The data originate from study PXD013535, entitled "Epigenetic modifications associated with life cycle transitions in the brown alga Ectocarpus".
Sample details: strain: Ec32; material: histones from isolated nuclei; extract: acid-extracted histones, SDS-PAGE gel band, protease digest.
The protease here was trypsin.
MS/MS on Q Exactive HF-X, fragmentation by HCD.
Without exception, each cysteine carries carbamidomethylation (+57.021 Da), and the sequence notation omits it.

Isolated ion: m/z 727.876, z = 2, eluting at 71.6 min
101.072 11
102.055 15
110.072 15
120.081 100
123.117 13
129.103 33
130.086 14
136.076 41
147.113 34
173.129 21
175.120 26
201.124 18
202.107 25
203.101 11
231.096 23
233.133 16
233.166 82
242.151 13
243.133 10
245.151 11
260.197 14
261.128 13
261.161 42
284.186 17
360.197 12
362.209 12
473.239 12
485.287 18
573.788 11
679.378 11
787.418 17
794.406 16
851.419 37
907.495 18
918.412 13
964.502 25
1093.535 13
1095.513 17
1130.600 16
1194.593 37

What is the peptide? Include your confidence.
LFTELSM[Oxidation]DEILK
Estimated confidence: very strong, 99%

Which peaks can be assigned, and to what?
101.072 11 unassigned
102.055 15 immonium E
110.072 15 unassigned
120.081 100 immonium F
123.117 13 unassigned
129.103 33 y1-18
130.086 14 y1-17
136.076 41 unassigned
147.113 34 y1
173.129 21 int(LS-28)
175.120 26 unassigned
201.124 18 int(LS)
202.107 25 unassigned
203.101 11 int(TE-28)
231.096 23 int(TE)
233.133 16 unassigned
233.166 82 a2
242.151 13 unassigned
243.133 10 int(EL)
245.151 11 unassigned
260.197 14 y2
261.128 13 unassigned
261.161 42 b2
284.186 17 unassigned
360.197 12 unassigned
362.209 12 b3
473.239 12 b4-18
485.287 18 unassigned
573.788 11 unassigned
679.378 11 unassigned
787.418 17 y7-64
794.406 16 unassigned
851.419 37 y7
907.495 18 unassigned
918.412 13 unassigned
964.502 25 y8
1093.535 13 unassigned
1095.513 17 unassigned
1130.600 16 y10-64
1194.593 37 y10